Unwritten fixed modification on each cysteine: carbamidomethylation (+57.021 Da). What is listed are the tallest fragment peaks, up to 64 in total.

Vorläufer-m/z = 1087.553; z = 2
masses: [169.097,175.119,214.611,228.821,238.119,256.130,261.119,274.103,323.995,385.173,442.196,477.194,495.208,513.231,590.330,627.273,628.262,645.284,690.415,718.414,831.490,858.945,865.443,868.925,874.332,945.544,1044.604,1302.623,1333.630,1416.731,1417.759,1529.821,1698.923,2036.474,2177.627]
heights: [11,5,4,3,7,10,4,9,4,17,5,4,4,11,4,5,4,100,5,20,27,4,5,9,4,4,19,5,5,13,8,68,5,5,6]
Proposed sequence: KLAEYLIGGVAADDLPASEGAN, probability 90%
Modified residues: none; Elemental formula: C95H152N24O34; Calculated mass: 2173.0903 Da; Bonds covered: 8 of 21; Protein match: Arginine deiminase (arcA, P13981); Organism: Pseudomonas aeruginosa; Peptide ends: one end was not made by the enzyme
Fragment annotation:
* 261.119 = y3
* 477.194 = y5
* 645.284 = y7
* 718.414 = b6
* 831.490 = b7
* 945.544 = b9
* 1044.604 = b10
* 1416.731 = b14
* 1529.821 = b15
* 627.273 = y7-H2O
* 628.262 = y7-NH3
* 690.415 = a6
* 169.097 = internal PA
* 238.119 = internal PAS-H2O
* 256.130 = internal PAS
* 274.103 = internal SEG
* 385.173 = internal PASE
* 442.196 = internal PASEG
* 513.231 = internal PASEGA

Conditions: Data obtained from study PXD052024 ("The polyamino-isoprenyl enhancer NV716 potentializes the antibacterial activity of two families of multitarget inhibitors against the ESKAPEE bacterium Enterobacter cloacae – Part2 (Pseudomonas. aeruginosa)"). Sampled organism(s): Pseudomonas aeruginosa BWHPSA046. The sample: strain: PAO1; material: total cell lysate; extract: streptavidin enrichment of desthiobiotin-clicked proteins. The protease used was trypsin. MS instrument: Q Exactive Plus. Fragment m/z values are singly charged equivalents where a charge could be assigned, and as recorded otherwise.